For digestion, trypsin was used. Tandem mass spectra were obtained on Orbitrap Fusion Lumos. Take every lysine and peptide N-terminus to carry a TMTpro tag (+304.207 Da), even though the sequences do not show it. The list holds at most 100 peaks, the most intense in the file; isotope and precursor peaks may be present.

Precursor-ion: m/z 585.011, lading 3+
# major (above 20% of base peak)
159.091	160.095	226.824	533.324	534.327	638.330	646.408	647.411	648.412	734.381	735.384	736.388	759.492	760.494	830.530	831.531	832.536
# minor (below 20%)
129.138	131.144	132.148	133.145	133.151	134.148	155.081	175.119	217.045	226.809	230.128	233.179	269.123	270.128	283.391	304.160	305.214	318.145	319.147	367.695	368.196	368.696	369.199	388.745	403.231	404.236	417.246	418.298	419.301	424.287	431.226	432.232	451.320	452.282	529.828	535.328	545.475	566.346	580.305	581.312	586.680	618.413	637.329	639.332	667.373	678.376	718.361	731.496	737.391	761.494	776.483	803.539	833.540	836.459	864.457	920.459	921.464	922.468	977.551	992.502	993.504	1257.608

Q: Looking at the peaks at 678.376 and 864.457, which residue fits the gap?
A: Difference 186.081, in line with tryptophan (W) (residue mass 186.079).

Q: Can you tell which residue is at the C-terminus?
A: Lysine (K).

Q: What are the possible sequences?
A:
#1 FPEWLPLDK (very high, 99%)

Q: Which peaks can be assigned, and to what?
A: 129.138 reporter, 131.144 reporter, 132.148 reporter, 133.145 reporter, 133.151 reporter, 134.148 reporter, 159.091 imm(W), 160.095 imm(W) isotope, 305.214 intact tag, 388.745 y(4)²⁺, 424.287 a(1), 451.320 y(1), 452.282 b(1), 566.346 y(2), 678.376 b(3), 776.483 y(4), 836.459 a(4), 864.457 b(4)

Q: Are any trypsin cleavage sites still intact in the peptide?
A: Count: 0.

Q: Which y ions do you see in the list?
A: y1, y2 and y4.

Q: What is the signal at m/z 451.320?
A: The peak at m/z 451.320 is assigned to y(1), which represents the last residue (K), charge 1+.

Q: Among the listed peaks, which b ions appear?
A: b1, b3 and b4.